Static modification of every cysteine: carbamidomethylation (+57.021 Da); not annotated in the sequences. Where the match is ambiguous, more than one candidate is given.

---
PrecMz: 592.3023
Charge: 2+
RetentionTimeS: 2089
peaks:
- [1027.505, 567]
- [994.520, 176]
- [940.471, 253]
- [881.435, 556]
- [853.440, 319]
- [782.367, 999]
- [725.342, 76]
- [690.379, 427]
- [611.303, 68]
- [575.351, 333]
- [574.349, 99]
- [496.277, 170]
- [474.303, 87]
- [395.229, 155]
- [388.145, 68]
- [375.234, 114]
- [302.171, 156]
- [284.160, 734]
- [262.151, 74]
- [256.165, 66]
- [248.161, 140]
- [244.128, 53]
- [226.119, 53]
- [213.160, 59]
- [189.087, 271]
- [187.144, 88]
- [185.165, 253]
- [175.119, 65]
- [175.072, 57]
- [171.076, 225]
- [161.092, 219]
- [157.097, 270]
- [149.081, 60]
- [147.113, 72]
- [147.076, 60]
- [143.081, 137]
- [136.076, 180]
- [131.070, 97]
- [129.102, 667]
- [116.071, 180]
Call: GVSSYDTVISR (confidence 99%)
PTMs: none
Error: +1.7 ppm
Intensity explained: 40%
Backbone bonds with an ion: 9 of 10
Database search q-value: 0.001
Source protein: Low-density lipoprotein receptor (LDLR, P01130)
Protein positions: 461-471
Taxon: Homo sapiens
Measured neutral mass: 1182.590 Da
Cleavage: one end was not made by the enzyme
Residues the ladder does not order: G1-V2
Peak annotations:
175.119 y1 +R
262.151 y2 +S
375.234 y3 +I
474.303 y4 +V
575.351 y5 +T
690.379 y6 +D
853.440 y7 +Y
940.471 y8 +S
1027.505 y9 +S
157.097 b2 +GV
244.128 b3 +S
226.119 b3-H2O
129.102 a2
136.076 Imm-Y

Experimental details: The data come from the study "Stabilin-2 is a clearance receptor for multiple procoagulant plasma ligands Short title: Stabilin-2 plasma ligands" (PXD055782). The sample was sourced from Homo sapiens. Conditions of this sample: material: cultured cells incubated with human plasma; treatment: human plasma and biotin (TurboID proximity labeling); extract: streptavidin pull-down of biotinylated proteins. enzyme=trypsin. MS instrument: Q Exactive | fragmentation: HCD.